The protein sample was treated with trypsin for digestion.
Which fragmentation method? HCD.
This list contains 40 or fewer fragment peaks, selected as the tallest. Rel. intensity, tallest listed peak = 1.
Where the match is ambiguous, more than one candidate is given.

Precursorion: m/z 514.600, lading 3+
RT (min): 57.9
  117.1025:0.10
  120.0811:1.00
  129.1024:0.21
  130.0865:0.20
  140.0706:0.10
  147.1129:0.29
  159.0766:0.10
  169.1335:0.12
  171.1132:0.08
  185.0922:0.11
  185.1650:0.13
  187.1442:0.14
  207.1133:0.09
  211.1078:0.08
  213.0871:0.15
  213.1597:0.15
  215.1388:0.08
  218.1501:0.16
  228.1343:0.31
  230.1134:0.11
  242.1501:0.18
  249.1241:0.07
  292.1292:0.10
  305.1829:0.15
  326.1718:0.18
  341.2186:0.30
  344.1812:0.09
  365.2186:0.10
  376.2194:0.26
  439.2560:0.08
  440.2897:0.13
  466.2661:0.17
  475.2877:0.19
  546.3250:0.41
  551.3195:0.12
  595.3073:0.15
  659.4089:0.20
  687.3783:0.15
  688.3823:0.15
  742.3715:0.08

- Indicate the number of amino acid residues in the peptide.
  Residue count: 14.

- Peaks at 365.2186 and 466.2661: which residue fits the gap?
  gap=101.0475; residue=threonine (T); residue mass=101.0477

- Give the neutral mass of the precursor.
  1540.778 Da, which is the difference m/z − 1.00728 multiplied by 3.

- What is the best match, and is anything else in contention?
  ETLLQAGSFETFAK
Conf.: very high, 99%

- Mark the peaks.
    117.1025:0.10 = unknown
  120.0811:1.00 = imm F
  129.1024:0.21 = y1-H2O
  130.0865:0.20 = y1-NH3
  140.0706:0.10 = unknown
  147.1129:0.29 = y1
  159.0766:0.10 = unknown
  169.1335:0.12 = unknown
  171.1132:0.08 = unknown
  185.0922:0.11 = unknown
  185.1650:0.13 = unknown
  187.1442:0.14 = unknown
  207.1133:0.09 = unknown
  211.1078:0.08 = unknown
  213.0871:0.15 = b2-H2O
  213.1597:0.15 = unknown
  215.1388:0.08 = unknown
  218.1501:0.16 = y2
  228.1343:0.31 = unknown
  230.1134:0.11 = unknown
  242.1501:0.18 = unknown
  249.1241:0.07 = unknown
  292.1292:0.10 = int GSF
  305.1829:0.15 = unknown
  326.1718:0.18 = b3-H2O
  341.2186:0.30 = unknown
  344.1812:0.09 = b3
  365.2186:0.10 = y3
  376.2194:0.26 = unknown
  439.2560:0.08 = b4-H2O
  440.2897:0.13 = unknown
  466.2661:0.17 = y4
  475.2877:0.19 = unknown
  546.3250:0.41 = unknown
  551.3195:0.12 = unknown
  595.3073:0.15 = y5
  659.4089:0.20 = unknown
  687.3783:0.15 = unknown
  688.3823:0.15 = unknown
  742.3715:0.08 = y6
Probable second peptide in the scan: VQLVIETTLAVAGTK/3 at m/z 514.98, with 228.1343 is b2; 305.1829 is y3; 341.2186 is b3; 376.2194 is y4; 440.2897 is b4; 475.2877 is y5; 546.3250 is y6; 659.4089 is y7